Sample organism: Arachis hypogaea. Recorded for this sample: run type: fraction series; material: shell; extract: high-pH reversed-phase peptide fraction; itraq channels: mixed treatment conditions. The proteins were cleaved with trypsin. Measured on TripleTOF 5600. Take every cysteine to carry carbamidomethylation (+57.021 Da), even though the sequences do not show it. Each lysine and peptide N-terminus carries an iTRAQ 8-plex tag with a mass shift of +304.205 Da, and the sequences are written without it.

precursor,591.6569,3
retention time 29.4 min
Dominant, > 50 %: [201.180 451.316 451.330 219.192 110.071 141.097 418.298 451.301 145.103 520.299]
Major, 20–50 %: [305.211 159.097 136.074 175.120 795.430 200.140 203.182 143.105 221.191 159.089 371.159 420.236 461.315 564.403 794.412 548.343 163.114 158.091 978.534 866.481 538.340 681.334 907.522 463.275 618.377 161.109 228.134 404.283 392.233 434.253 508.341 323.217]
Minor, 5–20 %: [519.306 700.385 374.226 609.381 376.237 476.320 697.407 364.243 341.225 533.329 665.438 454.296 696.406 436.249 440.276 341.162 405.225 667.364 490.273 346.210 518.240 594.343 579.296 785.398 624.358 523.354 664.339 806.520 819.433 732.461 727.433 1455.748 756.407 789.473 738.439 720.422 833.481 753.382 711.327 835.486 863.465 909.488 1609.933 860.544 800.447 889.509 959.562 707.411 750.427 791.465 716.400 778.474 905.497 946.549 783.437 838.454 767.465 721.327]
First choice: SAGFQALIQYQSR
Posterior probability: 99%
Molecular formula: C72[13C]7H125N22[15N]O23; Monoisotopic mass: 1771.9524 Da; Error: -2.0 ppm; Explained intensity: 18%; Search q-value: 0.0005; Order taken from the database: S1-A2, Q9-S12
Peak assignments: immonium Y = 136.074, y_1-NH3+ = 158.091, y_1+ = 175.120, tag ion = 305.211, a_1+ = 364.243, b_2+ = 463.275, b_3+ = 520.299, b_4+ = 667.364, y_5+ = 681.334, y_6+ = 794.412, b_5+ = 795.430, b_6+ = 866.481, y_8+ = 978.534